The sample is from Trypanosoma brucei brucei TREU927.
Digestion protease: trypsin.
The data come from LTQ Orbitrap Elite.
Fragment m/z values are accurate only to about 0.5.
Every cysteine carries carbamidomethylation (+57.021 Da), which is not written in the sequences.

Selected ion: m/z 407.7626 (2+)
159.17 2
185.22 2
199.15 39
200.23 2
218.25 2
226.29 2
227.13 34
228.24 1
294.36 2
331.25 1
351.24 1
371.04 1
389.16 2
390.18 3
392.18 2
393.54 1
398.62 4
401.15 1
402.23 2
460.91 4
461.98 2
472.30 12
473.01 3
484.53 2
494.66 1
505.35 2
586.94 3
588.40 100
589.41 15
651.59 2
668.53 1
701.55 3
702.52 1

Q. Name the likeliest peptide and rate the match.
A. LLWALAK
Est. probability: 99%

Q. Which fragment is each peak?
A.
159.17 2 ?
185.22 2 ?
199.15 39 a2
200.23 2 ?
218.25 2 ?
226.29 2 ?
227.13 34 b2
228.24 1 ?
294.36 2 ?
331.25 1 ?
351.24 1 ?
371.04 1 ?
389.16 2 ?
390.18 3 ?
392.18 2 ?
393.54 1 ?
398.62 4 ?
401.15 1 ?
402.23 2 y4
460.91 4 ?
461.98 2 ?
472.30 12 ?
473.01 3 ?
484.53 2 b4
494.66 1 ?
505.35 2 ?
586.94 3 ?
588.40 100 y5
589.41 15 y5 iso1
651.59 2 ?
668.53 1 ?
701.55 3 y6
702.52 1 y6 iso1

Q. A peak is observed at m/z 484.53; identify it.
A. The identity of the m/z 484.53 peak is b4: the first 4 residues (LLWA), charge 1+.